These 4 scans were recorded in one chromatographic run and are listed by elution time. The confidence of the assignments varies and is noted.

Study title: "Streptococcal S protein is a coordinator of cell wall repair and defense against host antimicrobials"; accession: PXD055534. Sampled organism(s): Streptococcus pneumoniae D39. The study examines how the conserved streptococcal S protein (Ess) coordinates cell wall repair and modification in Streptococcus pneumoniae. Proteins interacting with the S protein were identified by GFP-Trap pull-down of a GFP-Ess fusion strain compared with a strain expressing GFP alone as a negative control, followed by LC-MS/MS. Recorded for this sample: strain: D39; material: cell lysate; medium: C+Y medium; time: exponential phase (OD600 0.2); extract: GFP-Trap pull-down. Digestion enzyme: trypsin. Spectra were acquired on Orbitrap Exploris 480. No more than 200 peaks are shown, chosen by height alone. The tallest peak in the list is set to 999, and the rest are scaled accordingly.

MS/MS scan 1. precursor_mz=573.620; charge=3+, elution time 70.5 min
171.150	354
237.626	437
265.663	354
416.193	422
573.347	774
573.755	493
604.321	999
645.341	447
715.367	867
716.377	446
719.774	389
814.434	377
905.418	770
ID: SRGLETAVGDEGGFAPR (0.60)
Peak labels:
y6: 604.32
y9: 905.42
b7: 715.37
b8: 814.43
y8-NH3²⁺: 416.19
b7 M+1: 716.38

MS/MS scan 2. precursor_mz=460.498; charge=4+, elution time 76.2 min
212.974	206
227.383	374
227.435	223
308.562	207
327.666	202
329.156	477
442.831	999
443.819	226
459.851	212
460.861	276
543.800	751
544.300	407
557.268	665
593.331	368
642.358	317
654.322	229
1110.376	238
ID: RGDIDPVIGRDDEIIR (0.90)
Chemical formula: C77H131N25O27
Order not shown by the fragments: R1-D3, I4-D5, I8-R16
Peak labels:
y9²⁺: 543.80
y10²⁺: 593.33
b3: 329.16
b5: 557.27
b6: 654.32
b6²⁺: 327.67
y9²⁺ M+1: 544.30

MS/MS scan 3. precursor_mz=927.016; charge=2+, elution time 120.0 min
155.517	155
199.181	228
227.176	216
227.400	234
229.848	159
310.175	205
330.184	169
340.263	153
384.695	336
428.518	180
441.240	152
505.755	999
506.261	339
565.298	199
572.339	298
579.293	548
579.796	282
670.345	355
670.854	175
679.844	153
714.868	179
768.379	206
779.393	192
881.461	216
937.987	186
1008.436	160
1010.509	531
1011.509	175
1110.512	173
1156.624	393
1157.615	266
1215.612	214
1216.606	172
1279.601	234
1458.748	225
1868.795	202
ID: IILLDEPTSALDPISAGK (0.60)
Peak labels:
y6: 572.34
y12: 1156.62
b2: 227.18
b3: 340.26
y7-NH3: 670.35
a2: 199.18
Probably mixed in: RDHM(+15.99)VLLEFVTAAGITHGM(+15.99)DELYK, 3+, precursor 926.79. Ions: y2 310.18, b6 768.38, b7 881.46, b8 1010.51, y11 1279.60

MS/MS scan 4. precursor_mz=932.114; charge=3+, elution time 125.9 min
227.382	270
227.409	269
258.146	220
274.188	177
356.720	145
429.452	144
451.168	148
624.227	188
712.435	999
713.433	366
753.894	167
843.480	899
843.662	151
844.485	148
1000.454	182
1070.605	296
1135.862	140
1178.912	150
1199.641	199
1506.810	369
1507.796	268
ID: EATGNDALEVFETAM(+15.99)ENIMPVLEVR (0.90)
Chemical formula: C119H192N30O43S2
Order not shown by the fragments: E1-V10, F11-M15, N17-I18, P20-E23, V24-R25
Peak labels:
y2: 274.19
y6: 712.44
y6²⁺: 356.72
y7: 843.48
y9: 1070.61
y10: 1199.64
b10: 1000.45
y6 M+1: 713.43
y7 M+1: 844.49